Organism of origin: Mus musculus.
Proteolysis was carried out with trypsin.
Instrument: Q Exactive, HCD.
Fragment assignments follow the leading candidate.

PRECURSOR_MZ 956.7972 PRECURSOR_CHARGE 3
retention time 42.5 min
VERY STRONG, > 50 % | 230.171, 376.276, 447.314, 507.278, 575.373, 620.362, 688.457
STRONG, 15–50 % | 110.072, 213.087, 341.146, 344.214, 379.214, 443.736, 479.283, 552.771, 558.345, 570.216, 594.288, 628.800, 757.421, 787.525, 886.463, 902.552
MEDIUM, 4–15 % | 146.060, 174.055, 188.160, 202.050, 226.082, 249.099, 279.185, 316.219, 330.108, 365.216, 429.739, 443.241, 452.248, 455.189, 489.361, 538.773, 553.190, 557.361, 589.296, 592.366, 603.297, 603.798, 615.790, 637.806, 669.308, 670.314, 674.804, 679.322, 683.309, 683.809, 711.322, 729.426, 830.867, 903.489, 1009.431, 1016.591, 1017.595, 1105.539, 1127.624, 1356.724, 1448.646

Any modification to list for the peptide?
Modified: yes (a TMT 6/10/11-plex tag on the N-terminus, dioxidation on W6, carbamidomethylation on C8, oxidation on M9 and a TMT 6/10/11-plex tag on K19).

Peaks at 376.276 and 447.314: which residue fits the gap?
Taking the difference yields 71.038, in agreement with alanine (A), residue mass 71.037.

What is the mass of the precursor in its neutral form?
Multiplying (m/z − 1.00728) by 3 gives a neutral mass of 2867.370 Da.

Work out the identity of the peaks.
376.276 y1, 447.314 y2, 575.373 y3, 688.457 y4, 787.525 y5, 902.552 y6, 1016.591 y7, 1356.724 y10, 344.214 b1, 507.278 b2, 620.362 b3, 757.421 b4, 379.214 b4²⁺, 886.463 b5, 443.736 b5²⁺, 552.771 b6²⁺, 603.297 b7²⁺, 683.309 b8²⁺, 557.361 y3-H2O, 558.345 y3-NH3, 1127.624 y8-NH3, 594.288 b7-H2O²⁺, 1448.646 b9-CH4SO, 316.219 a1, 479.283 a2, 592.366 a3, 729.426 a4, 213.087 PD internal, 341.146 PDQ internal, 455.189 PDQN internal, 570.216 PDQND internal, 110.072 imm(H), 230.171 intact tag, 603.798 b7²⁺ iso1, 683.809 b8²⁺ iso1, 1017.595 y7 iso1

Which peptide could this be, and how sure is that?
(+229.16)-NYLHEW(+31.99)TC(+57.02)M(+15.99)PDQNDVIQAK(+229.16) (85%)